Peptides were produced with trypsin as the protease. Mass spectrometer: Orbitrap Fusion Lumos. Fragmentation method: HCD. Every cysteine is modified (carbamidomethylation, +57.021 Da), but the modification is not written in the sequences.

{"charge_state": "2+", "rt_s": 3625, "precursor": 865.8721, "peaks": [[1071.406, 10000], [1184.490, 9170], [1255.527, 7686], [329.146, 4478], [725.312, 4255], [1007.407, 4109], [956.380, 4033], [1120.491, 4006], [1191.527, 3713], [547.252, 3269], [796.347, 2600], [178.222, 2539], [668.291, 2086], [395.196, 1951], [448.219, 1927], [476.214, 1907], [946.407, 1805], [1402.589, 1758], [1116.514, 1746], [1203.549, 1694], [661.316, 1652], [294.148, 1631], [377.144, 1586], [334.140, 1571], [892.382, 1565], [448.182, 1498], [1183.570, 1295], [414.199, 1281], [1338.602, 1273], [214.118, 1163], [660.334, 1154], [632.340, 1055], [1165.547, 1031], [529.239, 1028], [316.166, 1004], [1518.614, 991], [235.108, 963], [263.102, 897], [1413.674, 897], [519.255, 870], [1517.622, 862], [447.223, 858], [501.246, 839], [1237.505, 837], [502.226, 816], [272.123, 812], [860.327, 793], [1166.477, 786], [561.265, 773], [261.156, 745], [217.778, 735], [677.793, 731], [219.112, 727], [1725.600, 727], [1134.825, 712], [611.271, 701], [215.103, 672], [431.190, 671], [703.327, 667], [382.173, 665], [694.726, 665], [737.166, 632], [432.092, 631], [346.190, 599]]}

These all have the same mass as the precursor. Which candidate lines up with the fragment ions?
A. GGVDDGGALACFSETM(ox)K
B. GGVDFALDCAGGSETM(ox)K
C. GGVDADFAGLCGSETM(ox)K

Option B: GGVDFALDCAGGSETM(ox)K.

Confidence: 99%
Assigned peaks: {"294.148": "y2", "395.196": "y3", "611.271": "y5", "668.291": "y6", "725.312": "y7", "796.347": "y8", "956.380": "y9", "1071.406": "y10", "1184.490": "y11", "1255.527": "y12", "1402.589": "y13", "1517.622": "y14", "214.118": "b3", "329.146": "b4", "476.214": "b5", "547.252": "b6", "660.334": "b7", "661.316": "y7-CH4SO", "892.382": "y9-CH4SO", "1007.407": "y10-CH4SO", "1120.491": "y11-CH4SO", "1166.477": "y11-H2O", "1191.527": "y12-CH4SO", "1338.602": "y13-CH4SO", "529.239": "b6-H2O", "448.219": "a5", "519.255": "a6", "632.340": "a7", "215.103": "internal VD", "219.112": "internal FA", "235.108": "internal DF-CO", "263.102": "internal DF", "272.123": "internal GVD", "334.140": "internal DFA", "447.223": "internal DFAL", "1518.614": "y14 13C"}